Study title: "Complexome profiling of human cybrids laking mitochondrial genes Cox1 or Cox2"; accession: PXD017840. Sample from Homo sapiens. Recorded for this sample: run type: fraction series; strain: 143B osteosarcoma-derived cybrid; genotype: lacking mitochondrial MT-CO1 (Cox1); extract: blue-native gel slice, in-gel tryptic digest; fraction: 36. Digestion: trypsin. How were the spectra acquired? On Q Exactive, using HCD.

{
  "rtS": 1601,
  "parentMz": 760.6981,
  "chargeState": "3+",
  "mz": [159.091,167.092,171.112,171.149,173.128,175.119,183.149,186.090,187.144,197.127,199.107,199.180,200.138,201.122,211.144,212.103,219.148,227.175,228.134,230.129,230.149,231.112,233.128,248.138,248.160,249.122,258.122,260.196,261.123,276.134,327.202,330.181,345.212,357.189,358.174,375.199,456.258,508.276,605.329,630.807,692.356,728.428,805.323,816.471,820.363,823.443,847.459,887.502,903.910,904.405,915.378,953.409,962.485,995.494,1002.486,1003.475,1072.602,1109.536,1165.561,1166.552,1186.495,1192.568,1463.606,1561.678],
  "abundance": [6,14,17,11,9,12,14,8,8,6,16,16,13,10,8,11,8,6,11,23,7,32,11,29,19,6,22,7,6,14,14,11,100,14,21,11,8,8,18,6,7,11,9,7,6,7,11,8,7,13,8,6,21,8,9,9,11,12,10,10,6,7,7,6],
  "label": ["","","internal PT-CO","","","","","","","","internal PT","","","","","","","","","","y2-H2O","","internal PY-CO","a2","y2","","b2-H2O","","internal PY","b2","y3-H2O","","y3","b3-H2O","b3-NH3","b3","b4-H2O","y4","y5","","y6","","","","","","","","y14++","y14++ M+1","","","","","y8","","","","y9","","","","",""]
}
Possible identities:
  QFVVFEGNH(cam)YFYSPYPTK	toss-up
  QFVVFE(cam)GNHYFYSPYPTK	long shot
Precursor neutral mass: 2279.072 Da